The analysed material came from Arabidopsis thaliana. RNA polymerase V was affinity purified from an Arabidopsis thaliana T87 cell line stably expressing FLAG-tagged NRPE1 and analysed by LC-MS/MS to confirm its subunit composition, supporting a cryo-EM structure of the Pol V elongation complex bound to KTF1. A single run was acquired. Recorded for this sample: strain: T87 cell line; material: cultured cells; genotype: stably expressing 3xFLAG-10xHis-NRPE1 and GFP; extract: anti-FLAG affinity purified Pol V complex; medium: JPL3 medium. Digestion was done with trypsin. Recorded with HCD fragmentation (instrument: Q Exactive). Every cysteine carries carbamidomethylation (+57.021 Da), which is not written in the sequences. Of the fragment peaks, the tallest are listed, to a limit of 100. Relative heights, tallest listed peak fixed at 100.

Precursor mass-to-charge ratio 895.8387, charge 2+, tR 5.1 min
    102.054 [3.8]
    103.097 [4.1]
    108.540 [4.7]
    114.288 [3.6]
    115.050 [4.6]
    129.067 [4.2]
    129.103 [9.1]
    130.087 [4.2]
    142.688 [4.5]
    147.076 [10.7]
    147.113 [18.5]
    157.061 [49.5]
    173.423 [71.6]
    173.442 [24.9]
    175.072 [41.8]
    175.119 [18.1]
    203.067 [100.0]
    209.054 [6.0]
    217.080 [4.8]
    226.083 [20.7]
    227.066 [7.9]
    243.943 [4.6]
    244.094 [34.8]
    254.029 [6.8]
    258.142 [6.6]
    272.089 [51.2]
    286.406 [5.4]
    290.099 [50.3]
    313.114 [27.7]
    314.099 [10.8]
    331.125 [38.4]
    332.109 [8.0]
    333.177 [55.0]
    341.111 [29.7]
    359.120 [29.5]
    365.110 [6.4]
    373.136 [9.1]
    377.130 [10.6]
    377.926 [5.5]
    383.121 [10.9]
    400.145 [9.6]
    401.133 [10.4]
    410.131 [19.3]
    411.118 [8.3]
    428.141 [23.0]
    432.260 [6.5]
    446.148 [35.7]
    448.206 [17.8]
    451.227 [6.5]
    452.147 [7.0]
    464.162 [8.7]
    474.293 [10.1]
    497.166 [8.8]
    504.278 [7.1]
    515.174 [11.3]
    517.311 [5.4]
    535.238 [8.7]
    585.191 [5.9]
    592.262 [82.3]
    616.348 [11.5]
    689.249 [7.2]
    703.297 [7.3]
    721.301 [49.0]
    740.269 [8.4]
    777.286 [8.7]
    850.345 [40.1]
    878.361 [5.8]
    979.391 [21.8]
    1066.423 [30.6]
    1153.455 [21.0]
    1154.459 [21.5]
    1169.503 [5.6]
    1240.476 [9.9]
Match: SDSSSSSSSEEEGSDGEK (0.99)
Mods: none
Molecular formula: C65H103N19O40
Theoretical neutral mass: 1789.6610 Da
Backbone bonds with an ion: 15 of 17
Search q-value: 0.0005
Protein's organism: Arabidopsis thaliana
Neutral mass: 1789.663 Da
Fragment assignments:
- 102.054: imm(E)
- 129.103: y1-H2O
- 130.087: y1-NH3
- 147.113: y1
- 175.072: a2
- 203.067: b2
- 258.142: y2-H2O
- 272.089: b3-H2O
- 290.099: b3
- 333.177: y3
- 359.120: b4-H2O
- 377.130: b4
- 446.148: b5-H2O
- 448.206: y4
- 464.162: b5
- 535.238: y5
- 592.262: y6
- 703.297: y7-H2O
- 721.301: y7
- 850.345: y8
- 979.391: y9
- 1066.423: y10
- 1153.455: y11
- 1154.459: y11 iso1
- 1240.476: y12